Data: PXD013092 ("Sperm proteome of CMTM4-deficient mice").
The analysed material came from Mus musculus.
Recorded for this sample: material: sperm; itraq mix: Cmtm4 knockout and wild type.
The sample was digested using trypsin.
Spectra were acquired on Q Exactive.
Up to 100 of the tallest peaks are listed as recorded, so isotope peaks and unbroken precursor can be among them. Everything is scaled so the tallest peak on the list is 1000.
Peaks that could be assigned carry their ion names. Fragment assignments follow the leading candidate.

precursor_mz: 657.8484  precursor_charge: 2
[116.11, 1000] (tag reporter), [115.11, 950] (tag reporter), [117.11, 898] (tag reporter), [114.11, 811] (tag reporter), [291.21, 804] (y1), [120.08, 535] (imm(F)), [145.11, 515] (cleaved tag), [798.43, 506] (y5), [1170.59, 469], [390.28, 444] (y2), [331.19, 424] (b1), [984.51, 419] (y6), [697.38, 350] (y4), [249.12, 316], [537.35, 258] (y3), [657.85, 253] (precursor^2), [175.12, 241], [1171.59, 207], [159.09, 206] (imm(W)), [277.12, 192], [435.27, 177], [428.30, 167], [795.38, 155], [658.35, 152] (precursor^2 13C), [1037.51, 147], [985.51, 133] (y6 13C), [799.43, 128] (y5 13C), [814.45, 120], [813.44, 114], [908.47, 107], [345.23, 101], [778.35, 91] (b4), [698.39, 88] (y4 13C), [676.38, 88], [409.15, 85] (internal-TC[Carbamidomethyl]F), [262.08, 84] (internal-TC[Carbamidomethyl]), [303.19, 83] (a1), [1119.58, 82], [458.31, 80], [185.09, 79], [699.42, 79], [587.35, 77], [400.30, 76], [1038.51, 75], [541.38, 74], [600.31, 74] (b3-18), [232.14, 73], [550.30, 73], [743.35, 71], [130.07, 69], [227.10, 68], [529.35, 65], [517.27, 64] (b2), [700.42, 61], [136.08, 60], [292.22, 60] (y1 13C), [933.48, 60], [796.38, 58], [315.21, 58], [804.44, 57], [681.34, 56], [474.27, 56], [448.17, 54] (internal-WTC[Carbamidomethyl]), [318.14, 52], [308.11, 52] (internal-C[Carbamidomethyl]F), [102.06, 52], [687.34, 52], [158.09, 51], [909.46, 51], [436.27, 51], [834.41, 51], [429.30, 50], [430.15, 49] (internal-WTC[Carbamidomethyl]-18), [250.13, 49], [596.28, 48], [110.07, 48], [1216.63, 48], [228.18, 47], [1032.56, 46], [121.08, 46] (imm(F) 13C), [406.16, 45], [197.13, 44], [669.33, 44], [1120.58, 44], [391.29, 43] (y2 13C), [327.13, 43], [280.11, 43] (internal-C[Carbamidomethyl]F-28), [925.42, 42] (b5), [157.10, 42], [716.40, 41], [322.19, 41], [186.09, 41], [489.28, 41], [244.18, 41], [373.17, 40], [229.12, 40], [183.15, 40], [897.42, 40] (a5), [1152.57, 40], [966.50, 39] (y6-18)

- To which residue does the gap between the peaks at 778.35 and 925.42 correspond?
  Difference 147.07, in line with phenylalanine (F) (residue mass 147.07).

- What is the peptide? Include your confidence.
  [iTRAQ4plex]-WWTC[Carbamidomethyl]FVK[iTRAQ4plex]
Confidence in the match: confident, 99%

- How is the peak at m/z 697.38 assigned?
  m/z 697.38 corresponds to y4, i.e. the last 4 residues (CFVK), charge 1+.

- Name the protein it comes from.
  Actin-related protein 2/3 complex subunit 3 (Arpc3, Q9JM76), residues 159 to 165.

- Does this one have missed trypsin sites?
  Zero missed sites.